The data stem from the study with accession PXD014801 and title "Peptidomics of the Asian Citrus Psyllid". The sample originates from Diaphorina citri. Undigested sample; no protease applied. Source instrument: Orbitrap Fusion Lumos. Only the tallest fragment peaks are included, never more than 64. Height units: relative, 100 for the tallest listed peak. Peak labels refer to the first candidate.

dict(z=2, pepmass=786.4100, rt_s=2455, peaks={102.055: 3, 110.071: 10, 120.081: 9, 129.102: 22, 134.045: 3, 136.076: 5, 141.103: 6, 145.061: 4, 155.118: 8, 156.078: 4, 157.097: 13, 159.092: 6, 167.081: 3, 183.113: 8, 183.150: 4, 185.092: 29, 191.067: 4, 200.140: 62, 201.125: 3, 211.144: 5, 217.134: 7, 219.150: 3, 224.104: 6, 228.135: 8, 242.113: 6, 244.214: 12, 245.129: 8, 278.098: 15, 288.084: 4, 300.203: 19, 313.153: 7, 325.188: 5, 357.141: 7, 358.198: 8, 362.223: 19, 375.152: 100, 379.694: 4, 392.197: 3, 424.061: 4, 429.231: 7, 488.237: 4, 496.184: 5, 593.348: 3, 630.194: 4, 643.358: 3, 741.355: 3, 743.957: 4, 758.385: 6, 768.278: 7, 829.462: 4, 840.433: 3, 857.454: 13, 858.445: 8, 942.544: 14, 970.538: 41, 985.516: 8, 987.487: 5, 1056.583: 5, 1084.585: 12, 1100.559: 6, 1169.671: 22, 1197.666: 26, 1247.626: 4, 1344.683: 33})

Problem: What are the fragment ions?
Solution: y1 = 134.045 | y2 = 191.067 | y3 = 278.098 | y4 = 375.152 | y5 = 488.237 | y9 = 987.487 | y10 = 1100.559 | y11 = 1247.626 | y12 = 1344.683 | b2 = 228.135 | b3 = 325.188 | b8 = 985.516 | b9 = 1084.585 | b10 = 1197.666 | y4-H2O = 357.141 | y8-H2O = 840.433 | a2 = 200.140 | a9 = 1056.583 | a10 = 1169.671 | SG internal = 145.061 | PS-CO internal = 157.097 | PS-H2O internal = 167.081 | IP-CO internal = 183.150 | PS internal = 185.092 | IP internal = 211.144 | PF-CO internal = 217.134 | PSG-H2O internal = 224.104 | PSG internal = 242.113 | PF internal = 245.129 | PFIER internal = 643.358 | PFIERD internal = 758.385 | immonium E = 102.055 | immonium F = 120.081

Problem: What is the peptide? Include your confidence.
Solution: NIPFIERDVIPSGD
Estimated confidence: 99%
Runners-up: n/a

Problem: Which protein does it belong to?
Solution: Uncharacterized protein LOC103508462 isoform X1 (LOC103508462, A0A3Q0IWU5), residues 465 to 478; number of other genes with the same peptide: 1.

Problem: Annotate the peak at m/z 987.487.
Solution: The peak at m/z 987.487 is y9: the last 9 residues (ERDVIPSGD), charge 1+.